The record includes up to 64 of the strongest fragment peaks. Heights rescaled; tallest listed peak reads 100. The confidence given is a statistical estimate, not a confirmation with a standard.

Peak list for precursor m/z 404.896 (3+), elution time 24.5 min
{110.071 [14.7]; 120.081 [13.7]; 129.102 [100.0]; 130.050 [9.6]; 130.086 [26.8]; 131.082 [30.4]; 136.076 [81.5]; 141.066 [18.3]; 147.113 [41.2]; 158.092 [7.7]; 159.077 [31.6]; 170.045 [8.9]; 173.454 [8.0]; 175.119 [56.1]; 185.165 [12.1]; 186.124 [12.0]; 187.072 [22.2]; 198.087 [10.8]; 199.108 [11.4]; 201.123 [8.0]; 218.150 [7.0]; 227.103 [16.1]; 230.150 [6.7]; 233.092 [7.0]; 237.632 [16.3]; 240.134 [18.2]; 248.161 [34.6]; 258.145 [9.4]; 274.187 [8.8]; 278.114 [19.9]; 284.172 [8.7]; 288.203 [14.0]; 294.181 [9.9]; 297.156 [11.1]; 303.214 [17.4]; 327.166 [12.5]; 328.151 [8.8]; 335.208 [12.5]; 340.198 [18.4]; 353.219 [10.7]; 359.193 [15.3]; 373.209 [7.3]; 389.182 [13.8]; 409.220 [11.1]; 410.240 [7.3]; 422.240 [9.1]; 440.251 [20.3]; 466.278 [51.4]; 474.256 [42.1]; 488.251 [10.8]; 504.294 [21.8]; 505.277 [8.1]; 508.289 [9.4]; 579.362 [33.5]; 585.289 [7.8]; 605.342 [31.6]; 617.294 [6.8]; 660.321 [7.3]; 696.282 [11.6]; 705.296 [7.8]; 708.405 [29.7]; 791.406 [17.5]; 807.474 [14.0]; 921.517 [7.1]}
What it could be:
- KYNVEIYKR, probability 0.99
Monoisotopic mass: 1211.6663 Da | Explained intensity: 28% | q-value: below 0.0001 | From protein: Acylneuraminate cytidylyltransferase (SMUL_2554, A0AA86AQE1) | Neutral mass: 1211.666 Da | Order not shown by the fragments: K1-Y2
Assignments:
y1 +R	175.12
y2 +K	303.21
y3 +Y	466.28
y4 +I	579.36
y5 +E	708.41
y6 +V	807.47
y7 +N	921.52
b4	505.28
y1-NH3	158.09
b3-NH3	389.18
b4-NH3	488.25
b5-NH3	617.29
imm. Y	136.08

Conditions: The study covers Sulfurospirillum multivorans and Sulfurospirillum cavolei NBRC 109482. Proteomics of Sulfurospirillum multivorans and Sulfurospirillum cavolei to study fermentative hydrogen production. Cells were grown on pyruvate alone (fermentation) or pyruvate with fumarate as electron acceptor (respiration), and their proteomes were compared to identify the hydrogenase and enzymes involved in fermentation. Sample details: material: cells; extract: crude extract, short SDS gel cleanup. For digestion, trypsin was used. Fragmentation: HCD; instrument: Orbitrap Fusion.